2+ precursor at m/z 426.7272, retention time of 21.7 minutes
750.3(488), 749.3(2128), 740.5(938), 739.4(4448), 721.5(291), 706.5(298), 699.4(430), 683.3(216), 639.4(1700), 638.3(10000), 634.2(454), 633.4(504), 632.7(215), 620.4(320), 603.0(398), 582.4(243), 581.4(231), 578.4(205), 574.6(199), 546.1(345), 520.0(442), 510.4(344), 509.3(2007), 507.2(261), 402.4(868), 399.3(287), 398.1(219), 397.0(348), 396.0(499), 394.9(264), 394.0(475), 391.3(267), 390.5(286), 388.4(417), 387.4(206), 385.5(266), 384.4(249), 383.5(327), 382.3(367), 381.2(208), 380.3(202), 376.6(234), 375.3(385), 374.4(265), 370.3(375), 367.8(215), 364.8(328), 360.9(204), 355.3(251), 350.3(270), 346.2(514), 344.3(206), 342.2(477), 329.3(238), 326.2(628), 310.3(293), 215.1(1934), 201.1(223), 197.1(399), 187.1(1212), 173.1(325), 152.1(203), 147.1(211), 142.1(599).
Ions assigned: 147.1 -> y(1) +K, 346.2 -> y(3) +AQ, 509.3 -> y(4) +Y, 638.3 -> y(5) +E, 739.4 -> y(6) +T, 215.1 -> b(2) +IT, 507.2 -> b(4) +EY, 578.4 -> b(5) +A, 620.4 -> y(5)-H2O, 197.1 -> b(2)-H2O, 326.2 -> b(3)-H2O, 187.1 -> a(2), 510.4 -> y(4)+i, 639.4 -> y(5)+i, 740.5 -> y(6)+i
Match: ITEYAQK
Estimated probability: 0.99
Chemical formula: C38H61N9O13 | Theoretical neutral mass: 851.4389 Da | Error: +1.1 ppm | Bonds covered: 6 of 6 | Source protein: Leucine--tRNA ligase (leuS, Q5ZZP0) | Neutral mass: 851.440 Da | Order taken from the database: none

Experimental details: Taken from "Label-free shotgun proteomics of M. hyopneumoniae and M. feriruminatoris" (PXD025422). Organisms in this study: Mesomycoplasma hyopneumoniae 232 and Mycoplasma feriruminatoris. Sample details: strain: 232; material: cells; medium: Hayflick medium without glucose with 0.5% sodium pyruvate; time: 48 h growth. The proteins had been digested by trypsin. MS instrument: LTQ Orbitrap Velos | fragmentation: CID. MS2 resolution: low (0.5 m/z tolerance).